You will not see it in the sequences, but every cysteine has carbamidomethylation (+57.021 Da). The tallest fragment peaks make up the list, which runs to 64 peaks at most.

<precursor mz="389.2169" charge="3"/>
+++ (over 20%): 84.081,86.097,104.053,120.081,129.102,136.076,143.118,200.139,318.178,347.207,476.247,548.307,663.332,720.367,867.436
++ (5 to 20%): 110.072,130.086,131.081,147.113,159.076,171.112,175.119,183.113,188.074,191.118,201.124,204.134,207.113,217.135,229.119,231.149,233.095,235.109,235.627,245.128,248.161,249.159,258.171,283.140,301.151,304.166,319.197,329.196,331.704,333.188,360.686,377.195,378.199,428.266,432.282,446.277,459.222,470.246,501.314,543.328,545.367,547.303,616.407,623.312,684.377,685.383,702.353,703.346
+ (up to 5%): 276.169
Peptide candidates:
1) VAKFPFSANGK: very high
Modified residues: none
Calculated mass: 1164.6291 Da
Precursor error: -0.2 ppm
Intensity explained: 49%
Bonds covered: 8 of 10
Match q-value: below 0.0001
Source protein: Dihydrolipoyl dehydrogenase (lpd, Q0RJR2)
Residues: 360-370
Measured neutral mass: 1164.629 Da
Identified fragments: 84.081 = imm. K-NH3; 120.081 = imm. F; 129.102 = y1-H2O; 130.086 = y1-NH3; 143.118 = a2; 147.113 = y1; 171.112 = b2; 204.134 = y2; 301.151 = y3-NH3; 318.178 = y3; 347.207 = int(AKF); 360.686 = y7++; 428.266 = b4-H2O; 446.277 = b4; 459.222 = y5-NH3; 476.247 = y5; 543.328 = b5; 623.312 = y6; 702.353 = y7-H2O; 703.346 = y7-NH3; 720.367 = y7; 867.436 = y8

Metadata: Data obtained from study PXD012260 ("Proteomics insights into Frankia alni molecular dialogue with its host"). organism=Frankia alni ACN14a. Sample conditions: strain: ACN14a. Proteins were subjected to digestion with trypsin. Analysis was carried out on Q Exactive.